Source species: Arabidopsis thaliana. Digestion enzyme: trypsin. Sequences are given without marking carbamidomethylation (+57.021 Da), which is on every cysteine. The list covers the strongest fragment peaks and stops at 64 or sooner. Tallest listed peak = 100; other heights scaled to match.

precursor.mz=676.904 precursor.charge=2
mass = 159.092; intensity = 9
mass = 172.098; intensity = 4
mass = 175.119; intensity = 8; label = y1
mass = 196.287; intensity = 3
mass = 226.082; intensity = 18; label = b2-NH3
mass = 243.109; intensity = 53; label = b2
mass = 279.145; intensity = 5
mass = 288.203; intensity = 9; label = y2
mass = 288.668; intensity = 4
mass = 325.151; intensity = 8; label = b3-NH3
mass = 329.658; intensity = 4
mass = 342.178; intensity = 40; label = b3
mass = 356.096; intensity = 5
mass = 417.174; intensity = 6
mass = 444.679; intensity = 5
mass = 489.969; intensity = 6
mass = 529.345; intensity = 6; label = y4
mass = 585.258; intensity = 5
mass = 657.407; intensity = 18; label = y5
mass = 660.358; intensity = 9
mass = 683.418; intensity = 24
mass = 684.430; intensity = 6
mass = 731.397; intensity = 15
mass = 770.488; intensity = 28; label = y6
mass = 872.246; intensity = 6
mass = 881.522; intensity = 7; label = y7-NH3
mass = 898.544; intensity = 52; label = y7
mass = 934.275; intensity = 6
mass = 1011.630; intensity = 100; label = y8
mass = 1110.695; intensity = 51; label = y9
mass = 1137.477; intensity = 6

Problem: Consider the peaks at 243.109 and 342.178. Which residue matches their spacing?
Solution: With a residue mass of 99.068, valine (V) matches the gap of 99.069.

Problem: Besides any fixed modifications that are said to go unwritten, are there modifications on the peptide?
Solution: No modifications to list.

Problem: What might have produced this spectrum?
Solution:
1. NQVLQLQQILR	99%

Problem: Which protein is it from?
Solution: ESP1 (AXX17_At1g68120, A0A178W8Y4), residues 377 to 387 (other genes whose proteins hold it: 3).

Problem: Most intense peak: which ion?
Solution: For m/z 1011.630, the assignment is y8: the last 8 residues (LQLQQILR), charge 1+.